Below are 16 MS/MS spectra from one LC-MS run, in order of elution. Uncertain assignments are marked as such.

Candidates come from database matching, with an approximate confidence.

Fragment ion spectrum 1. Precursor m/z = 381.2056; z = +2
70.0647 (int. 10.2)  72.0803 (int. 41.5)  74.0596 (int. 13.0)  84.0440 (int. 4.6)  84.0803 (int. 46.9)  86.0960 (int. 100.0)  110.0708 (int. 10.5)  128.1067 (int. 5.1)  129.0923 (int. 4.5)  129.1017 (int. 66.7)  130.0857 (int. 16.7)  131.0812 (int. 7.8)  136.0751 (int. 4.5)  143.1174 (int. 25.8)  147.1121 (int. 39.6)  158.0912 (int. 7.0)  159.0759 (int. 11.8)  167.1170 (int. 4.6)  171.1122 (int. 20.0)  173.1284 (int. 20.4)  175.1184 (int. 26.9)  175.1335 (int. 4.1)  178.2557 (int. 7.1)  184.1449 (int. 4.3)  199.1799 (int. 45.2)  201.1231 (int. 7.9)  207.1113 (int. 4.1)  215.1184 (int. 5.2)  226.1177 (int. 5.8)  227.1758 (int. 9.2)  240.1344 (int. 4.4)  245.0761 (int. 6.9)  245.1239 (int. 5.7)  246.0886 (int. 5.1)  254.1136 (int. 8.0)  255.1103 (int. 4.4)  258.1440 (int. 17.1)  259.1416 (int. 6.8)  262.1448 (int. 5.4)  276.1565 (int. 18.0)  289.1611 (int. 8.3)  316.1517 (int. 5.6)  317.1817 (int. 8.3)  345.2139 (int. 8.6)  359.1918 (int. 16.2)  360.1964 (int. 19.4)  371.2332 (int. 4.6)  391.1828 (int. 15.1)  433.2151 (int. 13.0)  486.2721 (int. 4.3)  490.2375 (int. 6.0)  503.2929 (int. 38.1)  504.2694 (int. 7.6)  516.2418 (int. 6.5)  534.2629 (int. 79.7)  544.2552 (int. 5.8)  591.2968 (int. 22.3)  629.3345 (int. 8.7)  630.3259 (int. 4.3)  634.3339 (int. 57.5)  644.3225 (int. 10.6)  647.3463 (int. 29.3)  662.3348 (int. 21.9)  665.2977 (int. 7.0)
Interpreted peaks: {"imm. V": 72.0803, "imm. E-18": 84.0440, "imm. K-17": 84.0803, "imm. L/I": 86.0960, "y1-18": 129.1017, "y1-17": 130.0857, "a2": 143.1174, "y1": 147.1121, "b2": 171.1122, "b3-18": 240.1344, "b3": 258.1440, "y2": 276.1565, "SID internal": 316.1517, "b4": 371.2332, "y3": 391.1828, "y4": 504.2694, "y5": 591.2968, "y6-18": 644.3225, "y6": 662.3348}
ID: VASIDEK
Estimated confidence: 0.99
Runners-up: none
Share of listed intensity explained: 46% | Backbone bonds with an ion: 6 of 6

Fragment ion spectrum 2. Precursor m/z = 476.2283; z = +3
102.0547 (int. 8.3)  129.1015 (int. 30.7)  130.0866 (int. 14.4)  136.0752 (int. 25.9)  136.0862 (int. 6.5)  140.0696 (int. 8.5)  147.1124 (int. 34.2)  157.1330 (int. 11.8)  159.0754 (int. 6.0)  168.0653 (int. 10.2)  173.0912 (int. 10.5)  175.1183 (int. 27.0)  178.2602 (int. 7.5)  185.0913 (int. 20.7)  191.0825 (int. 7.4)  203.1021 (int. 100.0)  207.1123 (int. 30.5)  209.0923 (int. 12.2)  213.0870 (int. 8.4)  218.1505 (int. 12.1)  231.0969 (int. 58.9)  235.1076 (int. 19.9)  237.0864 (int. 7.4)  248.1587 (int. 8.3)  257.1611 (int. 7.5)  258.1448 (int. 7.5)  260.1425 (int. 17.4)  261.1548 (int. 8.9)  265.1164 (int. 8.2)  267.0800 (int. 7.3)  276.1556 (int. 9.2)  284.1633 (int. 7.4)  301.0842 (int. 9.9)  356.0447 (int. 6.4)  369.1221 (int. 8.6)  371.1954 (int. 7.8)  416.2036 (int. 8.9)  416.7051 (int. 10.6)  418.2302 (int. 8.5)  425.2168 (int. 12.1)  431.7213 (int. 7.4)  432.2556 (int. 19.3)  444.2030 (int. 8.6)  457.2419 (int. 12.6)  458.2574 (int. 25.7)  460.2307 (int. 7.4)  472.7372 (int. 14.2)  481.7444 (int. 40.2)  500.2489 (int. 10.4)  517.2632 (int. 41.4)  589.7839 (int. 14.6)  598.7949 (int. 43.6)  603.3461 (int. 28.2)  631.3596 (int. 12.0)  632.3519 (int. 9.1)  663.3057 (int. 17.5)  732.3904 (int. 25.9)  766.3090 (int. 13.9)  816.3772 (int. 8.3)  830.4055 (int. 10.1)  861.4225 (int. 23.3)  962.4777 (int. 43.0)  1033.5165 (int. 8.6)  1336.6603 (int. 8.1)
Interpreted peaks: {"imm. E": 102.0547, "y1-18": 129.1015, "y1-17": 130.0866, "imm. Y": 136.0752, "y1": 147.1124, "AT internal": 173.0912, "a2": 203.1021, "YA-28 internal": 207.1123, "b2-18": 213.0870, "y2": 218.1505, "b2": 231.0969, "YA internal": 235.1076, "KE internal": 258.1448, "y4": 418.2302, "y9-18^2": 472.7372, "y9^2": 481.7444, "y10^2": 517.2632, "y11-18^2": 589.7839, "y11^2": 598.7949, "y6": 603.3461, "y12^2": 663.3057, "y7": 732.3904, "y8": 861.4225, "y9": 962.4777, "y10": 1033.5165}
ID: TEYATEEGKEAAK
Estimated confidence: 0.99
Runners-up: none
Share of listed intensity explained: 62% | Backbone bonds with an ion: 10 of 12

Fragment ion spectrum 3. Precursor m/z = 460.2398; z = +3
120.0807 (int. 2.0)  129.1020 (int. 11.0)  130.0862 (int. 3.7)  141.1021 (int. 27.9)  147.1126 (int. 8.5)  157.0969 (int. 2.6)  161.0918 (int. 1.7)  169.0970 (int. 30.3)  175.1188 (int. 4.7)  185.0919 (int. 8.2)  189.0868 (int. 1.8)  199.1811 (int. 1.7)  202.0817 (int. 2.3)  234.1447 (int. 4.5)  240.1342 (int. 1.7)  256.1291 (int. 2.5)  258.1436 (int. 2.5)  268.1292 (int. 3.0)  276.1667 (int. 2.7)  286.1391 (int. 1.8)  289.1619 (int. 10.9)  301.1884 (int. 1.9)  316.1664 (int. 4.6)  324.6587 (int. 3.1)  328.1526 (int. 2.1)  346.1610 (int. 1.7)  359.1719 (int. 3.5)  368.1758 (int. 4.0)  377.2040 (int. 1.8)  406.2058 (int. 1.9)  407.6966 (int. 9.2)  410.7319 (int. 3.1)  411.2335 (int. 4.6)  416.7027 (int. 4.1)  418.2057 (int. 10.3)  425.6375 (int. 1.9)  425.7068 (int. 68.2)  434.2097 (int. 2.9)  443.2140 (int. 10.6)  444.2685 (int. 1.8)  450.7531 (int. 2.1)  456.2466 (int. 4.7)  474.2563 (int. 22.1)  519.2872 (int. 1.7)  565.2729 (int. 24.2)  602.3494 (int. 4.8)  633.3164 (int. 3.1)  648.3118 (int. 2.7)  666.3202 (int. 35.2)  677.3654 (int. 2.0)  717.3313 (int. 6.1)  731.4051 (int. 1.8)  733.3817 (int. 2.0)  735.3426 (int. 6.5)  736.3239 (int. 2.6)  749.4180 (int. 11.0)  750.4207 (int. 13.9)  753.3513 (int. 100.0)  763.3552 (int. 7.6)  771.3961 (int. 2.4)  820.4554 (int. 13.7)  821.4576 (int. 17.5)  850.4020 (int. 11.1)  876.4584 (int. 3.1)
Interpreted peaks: {"y1-18": 129.1020, "y1-17": 130.0862, "y1": 147.1126, "y11^2": 633.3164, "y7": 876.4584}
ID: ISNSTIEETEKK
Estimated confidence: 0.90
Runners-up: none
Share of listed intensity explained: 5% | Backbone bonds with an ion: 3 of 11

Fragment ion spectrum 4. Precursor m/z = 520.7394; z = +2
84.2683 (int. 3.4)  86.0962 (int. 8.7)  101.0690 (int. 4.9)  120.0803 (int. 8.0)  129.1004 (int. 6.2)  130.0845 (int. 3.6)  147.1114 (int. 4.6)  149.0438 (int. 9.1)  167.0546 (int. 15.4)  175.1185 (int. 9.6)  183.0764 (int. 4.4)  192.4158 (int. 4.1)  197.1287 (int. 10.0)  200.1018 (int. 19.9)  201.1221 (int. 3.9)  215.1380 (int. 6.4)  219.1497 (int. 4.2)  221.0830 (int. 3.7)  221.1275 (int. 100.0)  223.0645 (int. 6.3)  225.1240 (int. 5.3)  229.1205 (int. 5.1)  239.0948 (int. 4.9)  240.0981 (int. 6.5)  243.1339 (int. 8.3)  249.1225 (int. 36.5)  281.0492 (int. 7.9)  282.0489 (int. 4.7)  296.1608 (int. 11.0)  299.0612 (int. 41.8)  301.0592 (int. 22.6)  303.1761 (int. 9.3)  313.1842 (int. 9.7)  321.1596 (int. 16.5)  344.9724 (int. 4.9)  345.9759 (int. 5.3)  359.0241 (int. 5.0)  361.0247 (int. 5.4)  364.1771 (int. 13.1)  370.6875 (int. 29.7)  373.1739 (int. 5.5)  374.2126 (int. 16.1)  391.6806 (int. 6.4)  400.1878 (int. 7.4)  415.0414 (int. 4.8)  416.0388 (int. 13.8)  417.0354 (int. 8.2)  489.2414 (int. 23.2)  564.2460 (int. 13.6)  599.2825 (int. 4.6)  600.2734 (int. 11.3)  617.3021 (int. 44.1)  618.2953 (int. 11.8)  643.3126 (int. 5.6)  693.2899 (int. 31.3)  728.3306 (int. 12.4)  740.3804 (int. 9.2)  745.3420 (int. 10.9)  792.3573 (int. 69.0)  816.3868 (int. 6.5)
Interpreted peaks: {"imm. F": 120.0803, "y1-17": 130.0845, "y1": 147.1114, "a2": 221.1275, "b2": 249.1225, "y2": 321.1596, "y4": 564.2460, "y5": 693.2899, "y6": 792.3573}
ID: TFVENEC[+71.0371]K
Estimated confidence: 0.90
Runners-up: none

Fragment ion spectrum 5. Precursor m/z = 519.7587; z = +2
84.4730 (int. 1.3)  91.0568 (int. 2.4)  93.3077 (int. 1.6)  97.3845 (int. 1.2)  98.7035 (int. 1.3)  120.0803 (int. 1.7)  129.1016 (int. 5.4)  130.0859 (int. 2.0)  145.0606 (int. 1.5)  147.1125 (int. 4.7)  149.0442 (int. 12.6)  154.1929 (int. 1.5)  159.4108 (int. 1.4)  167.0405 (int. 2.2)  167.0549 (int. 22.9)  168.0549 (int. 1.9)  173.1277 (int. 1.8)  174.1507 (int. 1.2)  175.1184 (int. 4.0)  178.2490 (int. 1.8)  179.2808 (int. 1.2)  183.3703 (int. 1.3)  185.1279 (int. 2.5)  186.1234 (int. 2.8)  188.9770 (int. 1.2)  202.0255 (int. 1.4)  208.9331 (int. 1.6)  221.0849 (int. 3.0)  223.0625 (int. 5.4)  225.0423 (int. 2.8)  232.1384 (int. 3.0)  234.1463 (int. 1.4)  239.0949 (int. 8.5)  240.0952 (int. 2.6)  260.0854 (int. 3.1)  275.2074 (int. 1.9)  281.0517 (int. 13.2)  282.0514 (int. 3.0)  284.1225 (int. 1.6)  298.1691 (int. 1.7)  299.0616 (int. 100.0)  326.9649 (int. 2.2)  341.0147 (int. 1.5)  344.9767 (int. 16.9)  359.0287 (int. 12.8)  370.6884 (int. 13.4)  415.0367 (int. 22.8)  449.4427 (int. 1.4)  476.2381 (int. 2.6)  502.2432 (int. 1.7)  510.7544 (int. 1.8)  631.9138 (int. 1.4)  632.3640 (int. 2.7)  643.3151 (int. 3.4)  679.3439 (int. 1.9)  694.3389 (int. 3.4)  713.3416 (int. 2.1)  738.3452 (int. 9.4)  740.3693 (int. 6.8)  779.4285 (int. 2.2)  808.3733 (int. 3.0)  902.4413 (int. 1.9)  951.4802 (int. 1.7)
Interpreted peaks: {"imm. F": 120.0803, "y1-18": 129.1016, "y1-17": 130.0859, "b2": 145.0606, "y1": 147.1125, "b3": 260.0854, "y2": 275.2074, "y8^2": 476.2381, "parent-18^2": 510.7544, "y5": 632.3640, "y6": 779.4285, "y8": 951.4802}
ID: SGDFDEIKK
Estimated confidence: 0.90
Runners-up: none
Share of listed intensity explained: 9% | Backbone bonds with an ion: 6 of 8

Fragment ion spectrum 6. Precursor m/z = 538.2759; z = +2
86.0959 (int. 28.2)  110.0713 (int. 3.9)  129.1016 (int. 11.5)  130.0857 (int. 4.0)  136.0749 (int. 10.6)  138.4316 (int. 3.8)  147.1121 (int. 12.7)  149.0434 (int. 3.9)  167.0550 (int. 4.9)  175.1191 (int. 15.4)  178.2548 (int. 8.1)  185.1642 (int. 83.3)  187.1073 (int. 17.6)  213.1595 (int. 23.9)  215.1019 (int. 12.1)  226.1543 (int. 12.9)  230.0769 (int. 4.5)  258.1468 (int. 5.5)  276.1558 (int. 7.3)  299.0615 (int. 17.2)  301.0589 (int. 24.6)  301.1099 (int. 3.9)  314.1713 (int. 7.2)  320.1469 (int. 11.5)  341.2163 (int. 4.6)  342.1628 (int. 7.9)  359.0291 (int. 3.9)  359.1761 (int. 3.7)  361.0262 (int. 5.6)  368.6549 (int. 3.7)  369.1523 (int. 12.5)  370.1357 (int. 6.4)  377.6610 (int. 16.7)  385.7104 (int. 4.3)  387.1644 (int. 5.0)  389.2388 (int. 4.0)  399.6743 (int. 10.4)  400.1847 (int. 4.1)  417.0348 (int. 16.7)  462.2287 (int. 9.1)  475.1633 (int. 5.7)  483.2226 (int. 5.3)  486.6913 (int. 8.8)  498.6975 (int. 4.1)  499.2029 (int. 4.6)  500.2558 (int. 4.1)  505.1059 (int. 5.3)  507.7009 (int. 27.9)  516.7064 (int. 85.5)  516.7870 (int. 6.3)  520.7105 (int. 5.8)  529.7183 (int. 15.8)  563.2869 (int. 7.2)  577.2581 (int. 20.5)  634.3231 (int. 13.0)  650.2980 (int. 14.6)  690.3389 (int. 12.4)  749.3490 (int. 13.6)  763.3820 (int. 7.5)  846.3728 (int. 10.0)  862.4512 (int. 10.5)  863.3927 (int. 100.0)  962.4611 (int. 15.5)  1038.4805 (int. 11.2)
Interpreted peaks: {"imm. L/I": 86.0959, "y1-18": 129.1016, "y1-17": 130.0857, "y1": 147.1121, "a2": 185.1642, "b2": 213.1595, "y2-18": 258.1468, "y2": 276.1558, "AC[+71.0371]I internal": 359.1761, "y3": 389.2388, "VNDA internal": 400.1847, "NDAC[+71.0371] internal": 475.1633, "y4": 563.2869, "y5": 634.3231, "y6": 749.3490, "y7-17": 846.3728, "y7": 863.3927, "y8": 962.4611}
ID: LVNDAC[+71.0371]IEK
Estimated confidence: 0.90
Runners-up: none

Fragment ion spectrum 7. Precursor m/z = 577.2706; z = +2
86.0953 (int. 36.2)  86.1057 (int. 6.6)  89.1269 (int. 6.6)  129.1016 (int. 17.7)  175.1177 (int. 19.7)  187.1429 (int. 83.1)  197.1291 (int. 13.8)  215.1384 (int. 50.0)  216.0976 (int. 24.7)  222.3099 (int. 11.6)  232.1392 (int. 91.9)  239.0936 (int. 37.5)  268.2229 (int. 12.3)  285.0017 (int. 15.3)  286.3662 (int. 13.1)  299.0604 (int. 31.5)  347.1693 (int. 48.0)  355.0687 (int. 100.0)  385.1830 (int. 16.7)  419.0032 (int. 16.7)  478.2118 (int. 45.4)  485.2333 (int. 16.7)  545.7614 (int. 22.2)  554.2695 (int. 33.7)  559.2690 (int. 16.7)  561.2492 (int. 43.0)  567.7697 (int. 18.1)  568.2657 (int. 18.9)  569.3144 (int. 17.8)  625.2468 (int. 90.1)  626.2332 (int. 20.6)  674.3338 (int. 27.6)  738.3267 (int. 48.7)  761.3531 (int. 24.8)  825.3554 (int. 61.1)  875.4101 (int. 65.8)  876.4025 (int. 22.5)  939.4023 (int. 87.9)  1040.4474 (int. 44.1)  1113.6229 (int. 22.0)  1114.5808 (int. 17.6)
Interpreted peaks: {"imm. L/I": 86.0953, "y1": 175.1177, "a2": 187.1429, "b2-18": 197.1291, "b2": 215.1384, "y3": 478.2118, "parent-18^2": 568.2657, "y4": 625.2468, "y6": 825.3554, "y7": 939.4023, "y8": 1040.4474}
ID: LTNLSM[+15.9949]EC[+71.0371]R
Estimated confidence: 0.85
Runners-up: LTNSLM[+15.9949]EC[+71.0371]R (0.05)
The peaks leave doubt about the order of one residue pair.

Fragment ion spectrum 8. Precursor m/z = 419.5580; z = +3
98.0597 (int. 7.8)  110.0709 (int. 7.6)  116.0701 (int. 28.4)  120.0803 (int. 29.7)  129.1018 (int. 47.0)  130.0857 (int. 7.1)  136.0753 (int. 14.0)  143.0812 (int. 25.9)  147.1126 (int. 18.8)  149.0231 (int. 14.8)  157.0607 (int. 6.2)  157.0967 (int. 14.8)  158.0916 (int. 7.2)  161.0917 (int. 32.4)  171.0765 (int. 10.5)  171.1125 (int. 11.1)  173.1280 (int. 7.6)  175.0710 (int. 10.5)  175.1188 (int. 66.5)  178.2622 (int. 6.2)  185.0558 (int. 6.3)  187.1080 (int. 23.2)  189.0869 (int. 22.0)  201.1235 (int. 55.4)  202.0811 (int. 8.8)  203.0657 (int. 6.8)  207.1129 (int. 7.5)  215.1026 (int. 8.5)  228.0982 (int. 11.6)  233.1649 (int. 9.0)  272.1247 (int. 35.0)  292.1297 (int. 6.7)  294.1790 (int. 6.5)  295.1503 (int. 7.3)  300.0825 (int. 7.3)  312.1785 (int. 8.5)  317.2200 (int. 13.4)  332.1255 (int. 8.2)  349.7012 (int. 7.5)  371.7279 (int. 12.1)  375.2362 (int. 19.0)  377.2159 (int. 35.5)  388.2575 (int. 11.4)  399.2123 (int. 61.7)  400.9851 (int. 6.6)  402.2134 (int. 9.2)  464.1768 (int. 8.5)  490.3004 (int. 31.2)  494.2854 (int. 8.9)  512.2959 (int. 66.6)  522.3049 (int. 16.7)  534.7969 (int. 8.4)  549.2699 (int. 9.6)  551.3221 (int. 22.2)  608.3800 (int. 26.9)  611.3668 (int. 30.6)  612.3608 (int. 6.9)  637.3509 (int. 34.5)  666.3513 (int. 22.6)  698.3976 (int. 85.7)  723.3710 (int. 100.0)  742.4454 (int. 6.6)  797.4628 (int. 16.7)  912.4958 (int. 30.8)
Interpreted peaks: {"imm. H": 110.0709, "y1-17": 158.0916, "a2": 161.0917, "b2-18": 171.0765, "y1": 175.1188, "b2": 189.0869, "b3-18": 228.0982, "GVD internal": 272.1247, "y2-17": 295.1503, "y2": 312.1785, "y6^2": 349.7012, "y3": 399.2123, "y4-18": 494.2854, "y4": 512.2959, "y10^2": 534.7969, "y5": 611.3668, "y6": 698.3976, "y7": 797.4628, "y8": 912.4958}
ID: STGVDVSVISHR
Estimated confidence: 0.99
Runners-up: none
Share of listed intensity explained: 40% | Backbone bonds with an ion: 9 of 11

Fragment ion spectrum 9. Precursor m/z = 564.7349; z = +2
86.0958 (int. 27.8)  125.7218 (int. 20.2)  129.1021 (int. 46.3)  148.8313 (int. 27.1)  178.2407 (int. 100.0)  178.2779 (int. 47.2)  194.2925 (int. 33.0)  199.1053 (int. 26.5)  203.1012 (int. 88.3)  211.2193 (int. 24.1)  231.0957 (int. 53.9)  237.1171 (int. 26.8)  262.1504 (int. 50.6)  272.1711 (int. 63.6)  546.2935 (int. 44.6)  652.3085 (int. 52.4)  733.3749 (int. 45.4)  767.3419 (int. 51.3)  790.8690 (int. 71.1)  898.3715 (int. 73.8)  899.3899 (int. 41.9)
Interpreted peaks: {"a2": 203.1012, "b2": 231.0957, "y2": 262.1504, "y6": 652.3085, "y7": 767.3419, "y8": 898.3715}
ID: TEMDGFADSR
Estimated confidence: 0.90
Runners-up: none
Share of listed intensity explained: 36% | Backbone bonds with an ion: 4 of 9

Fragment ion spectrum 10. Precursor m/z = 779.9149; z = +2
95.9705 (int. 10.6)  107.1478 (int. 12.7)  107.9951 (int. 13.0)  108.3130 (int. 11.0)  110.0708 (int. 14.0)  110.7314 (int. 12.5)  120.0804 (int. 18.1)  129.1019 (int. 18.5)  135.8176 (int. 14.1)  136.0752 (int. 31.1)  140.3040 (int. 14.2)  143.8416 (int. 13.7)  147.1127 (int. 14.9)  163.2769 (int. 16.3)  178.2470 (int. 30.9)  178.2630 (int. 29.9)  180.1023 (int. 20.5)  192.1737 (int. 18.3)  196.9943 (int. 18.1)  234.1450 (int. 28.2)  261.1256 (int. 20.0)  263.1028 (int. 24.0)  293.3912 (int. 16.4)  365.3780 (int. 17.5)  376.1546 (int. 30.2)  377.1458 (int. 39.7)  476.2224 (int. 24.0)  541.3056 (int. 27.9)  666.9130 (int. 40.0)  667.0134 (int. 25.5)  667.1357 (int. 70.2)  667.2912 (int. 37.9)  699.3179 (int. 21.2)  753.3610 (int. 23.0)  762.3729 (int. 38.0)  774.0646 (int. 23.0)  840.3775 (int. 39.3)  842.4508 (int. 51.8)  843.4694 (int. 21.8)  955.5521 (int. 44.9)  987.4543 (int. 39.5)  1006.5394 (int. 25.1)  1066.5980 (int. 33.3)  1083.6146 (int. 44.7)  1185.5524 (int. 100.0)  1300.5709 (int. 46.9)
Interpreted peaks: {"imm. H": 110.0708, "imm. F": 120.0804, "y1-18": 129.1019, "y1": 147.1127, "y2": 234.1450, "b2": 263.1028, "b3": 377.1458, "y9": 955.5521, "y10-17": 1066.5980, "y10": 1083.6146}
ID: FDNVQLASLHSISK
Estimated confidence: 0.90
Runners-up: none
Share of listed intensity explained: 22% | Backbone bonds with an ion: 6 of 13

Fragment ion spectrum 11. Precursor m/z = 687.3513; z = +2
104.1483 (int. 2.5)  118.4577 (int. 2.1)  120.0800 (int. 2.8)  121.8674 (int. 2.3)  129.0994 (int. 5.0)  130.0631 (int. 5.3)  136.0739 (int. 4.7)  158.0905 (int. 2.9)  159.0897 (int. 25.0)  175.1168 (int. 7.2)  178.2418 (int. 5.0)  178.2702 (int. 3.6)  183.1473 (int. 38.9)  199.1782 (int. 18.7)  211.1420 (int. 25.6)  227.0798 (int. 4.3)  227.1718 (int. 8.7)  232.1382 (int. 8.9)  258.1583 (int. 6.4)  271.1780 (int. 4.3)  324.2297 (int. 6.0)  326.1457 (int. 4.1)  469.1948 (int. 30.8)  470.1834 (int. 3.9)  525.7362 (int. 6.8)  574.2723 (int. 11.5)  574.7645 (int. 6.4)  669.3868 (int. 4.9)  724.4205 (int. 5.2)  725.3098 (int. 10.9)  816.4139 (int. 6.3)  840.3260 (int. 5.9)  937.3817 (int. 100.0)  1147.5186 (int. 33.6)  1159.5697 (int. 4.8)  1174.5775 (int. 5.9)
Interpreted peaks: {"imm. Y": 136.0739, "y1-17": 158.0905, "y1": 175.1168, "LP-28 internal": 183.1473, "a2": 199.1782, "LP internal": 211.1420, "b2": 227.1718, "b3": 324.2297, "y7^2": 469.1948, "y8^2": 525.7362, "y9^2": 574.2723, "y5": 725.3098, "y6": 840.3260, "y7": 937.3817, "y9": 1147.5186}
ID: LLPLPDEEYER
Estimated confidence: 0.99
Runners-up: none
Share of listed intensity explained: 72% | Backbone bonds with an ion: 6 of 10

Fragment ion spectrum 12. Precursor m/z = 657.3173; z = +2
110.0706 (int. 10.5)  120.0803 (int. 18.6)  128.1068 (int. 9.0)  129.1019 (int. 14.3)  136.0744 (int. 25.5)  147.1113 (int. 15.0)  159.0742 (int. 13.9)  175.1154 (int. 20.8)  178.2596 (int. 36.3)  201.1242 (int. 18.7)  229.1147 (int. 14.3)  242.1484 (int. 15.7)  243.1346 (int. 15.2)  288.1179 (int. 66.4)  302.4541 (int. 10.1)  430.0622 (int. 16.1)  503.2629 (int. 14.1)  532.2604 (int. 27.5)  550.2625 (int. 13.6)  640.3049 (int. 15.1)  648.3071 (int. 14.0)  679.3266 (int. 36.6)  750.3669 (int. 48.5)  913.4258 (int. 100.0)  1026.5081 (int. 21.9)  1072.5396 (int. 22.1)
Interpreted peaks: {"imm. F": 120.0803, "imm. Y": 136.0744, "b2": 159.0742, "y1": 175.1154, "EI internal": 243.1346, "b3": 288.1179, "y4": 532.2604, "parent-18^2": 648.3071, "y5": 679.3266, "y6": 750.3669, "y7": 913.4258, "y8": 1026.5081}
ID: TGEIYAFGWNR
Estimated confidence: 0.99
Runners-up: none
Share of listed intensity explained: 65% | Backbone bonds with an ion: 7 of 10

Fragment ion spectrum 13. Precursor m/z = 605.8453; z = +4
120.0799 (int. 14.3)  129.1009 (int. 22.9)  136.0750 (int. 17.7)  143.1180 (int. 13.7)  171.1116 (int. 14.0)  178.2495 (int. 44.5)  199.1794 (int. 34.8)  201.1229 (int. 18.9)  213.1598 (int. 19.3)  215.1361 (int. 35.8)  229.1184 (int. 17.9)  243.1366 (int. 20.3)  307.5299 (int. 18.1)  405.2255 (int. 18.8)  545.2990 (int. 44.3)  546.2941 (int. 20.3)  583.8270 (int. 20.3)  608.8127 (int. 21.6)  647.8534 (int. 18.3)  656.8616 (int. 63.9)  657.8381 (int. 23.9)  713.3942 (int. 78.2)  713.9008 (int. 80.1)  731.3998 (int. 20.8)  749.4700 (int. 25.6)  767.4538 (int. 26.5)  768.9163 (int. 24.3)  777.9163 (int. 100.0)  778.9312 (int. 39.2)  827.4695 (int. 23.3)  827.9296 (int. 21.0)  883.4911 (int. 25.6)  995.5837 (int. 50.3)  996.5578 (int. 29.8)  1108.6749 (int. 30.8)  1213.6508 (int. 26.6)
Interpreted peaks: {"a2": 199.1794, "LS internal": 201.1229, "LV internal": 213.1598, "DL internal": 229.1184, "EL internal": 243.1366, "y11^3": 405.2255, "y12-18^2": 647.8534, "y12^2": 656.8616, "y13^2": 713.3942, "y13^2+i": 713.9008, "b7-18": 749.4700, "b7": 767.4538, "y14-18^2": 768.9163, "y14^2": 777.9163, "y15^2": 827.4695, "b9": 995.5837, "b10": 1108.6749, "y11": 1213.6508}
ID: LLKPDLSVELVPLRDVC[+71.0371]GPTGK
Estimated confidence: 0.60
Runners-up: none

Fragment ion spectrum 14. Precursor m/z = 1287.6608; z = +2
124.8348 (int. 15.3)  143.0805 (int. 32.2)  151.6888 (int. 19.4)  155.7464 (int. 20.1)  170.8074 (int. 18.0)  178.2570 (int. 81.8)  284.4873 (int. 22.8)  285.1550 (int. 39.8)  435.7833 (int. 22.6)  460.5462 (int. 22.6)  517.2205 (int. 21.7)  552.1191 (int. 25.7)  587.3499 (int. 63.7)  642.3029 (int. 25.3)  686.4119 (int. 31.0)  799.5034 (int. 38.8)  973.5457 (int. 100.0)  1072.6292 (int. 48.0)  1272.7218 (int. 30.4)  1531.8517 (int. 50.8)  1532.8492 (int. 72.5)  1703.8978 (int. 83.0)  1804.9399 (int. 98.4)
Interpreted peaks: {"b2": 143.0805, "b4": 285.1550, "y5": 587.3499, "y6": 686.4119, "y7": 799.5034, "y8": 973.5457, "y9": 1072.6292, "y11": 1272.7218, "y14": 1531.8517, "y14+i": 1532.8492, "y16": 1703.8978, "y17": 1804.9399}
ID: AAAAQDEITGDGTTTVVC[+71.0371]LVGELLR
Estimated confidence: 0.90
Runners-up: none

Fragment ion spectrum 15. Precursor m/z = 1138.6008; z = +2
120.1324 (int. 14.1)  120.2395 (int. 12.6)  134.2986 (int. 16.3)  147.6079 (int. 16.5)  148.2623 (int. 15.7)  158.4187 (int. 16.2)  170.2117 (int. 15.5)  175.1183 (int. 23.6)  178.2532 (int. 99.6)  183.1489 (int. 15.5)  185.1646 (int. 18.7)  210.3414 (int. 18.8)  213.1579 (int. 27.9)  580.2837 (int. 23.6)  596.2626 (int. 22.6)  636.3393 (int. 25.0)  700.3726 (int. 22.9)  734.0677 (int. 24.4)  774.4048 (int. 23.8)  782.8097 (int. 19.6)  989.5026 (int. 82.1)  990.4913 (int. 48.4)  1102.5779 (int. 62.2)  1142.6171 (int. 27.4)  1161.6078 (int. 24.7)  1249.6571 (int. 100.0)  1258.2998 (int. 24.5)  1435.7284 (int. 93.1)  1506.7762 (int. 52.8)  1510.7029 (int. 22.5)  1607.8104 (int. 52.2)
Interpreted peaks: {"y1": 175.1183, "a2": 185.1646, "b2": 213.1579, "y6-17": 700.3726, "y7": 774.4048, "y9": 989.5026, "y10": 1102.5779, "y11": 1249.6571, "y12": 1435.7284, "y13": 1506.7762, "y14": 1607.8104}
ID: VLLDDLTAWFISQGSENVIR
Estimated confidence: 0.90
Runners-up: none
Share of listed intensity explained: 53% | Backbone bonds with an ion: 9 of 19

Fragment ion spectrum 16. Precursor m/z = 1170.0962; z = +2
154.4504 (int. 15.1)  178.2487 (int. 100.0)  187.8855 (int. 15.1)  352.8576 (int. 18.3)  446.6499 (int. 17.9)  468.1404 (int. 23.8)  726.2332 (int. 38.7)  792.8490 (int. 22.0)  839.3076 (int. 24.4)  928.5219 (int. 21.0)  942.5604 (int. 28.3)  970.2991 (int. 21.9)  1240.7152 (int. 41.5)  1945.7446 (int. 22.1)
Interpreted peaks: {"b3": 468.1404, "b5": 726.2332, "b6": 839.3076, "y9": 942.5604, "y12": 1240.7152}
ID: (ac)-M(ox)DYEEILFGLQPILNASSIK
Estimated confidence: 0.90
Runners-up: none
Share of listed intensity explained: 38% | Backbone bonds with an ion: 5 of 19

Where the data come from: Yeast (Saccharomyces cerevisiae) strains expressing HA-tagged Tom40 or a Tom40-18 variant were compared with a pdr5-deletion strain carrying the empty p426-ADH vector, four replicates each. The design likely probes proteins associated with the mitochondrial outer membrane translocase Tom40. The sample: organism: Saccharomyces cerevisiae. Digested with trypsin. Fragmentation technique: HCD.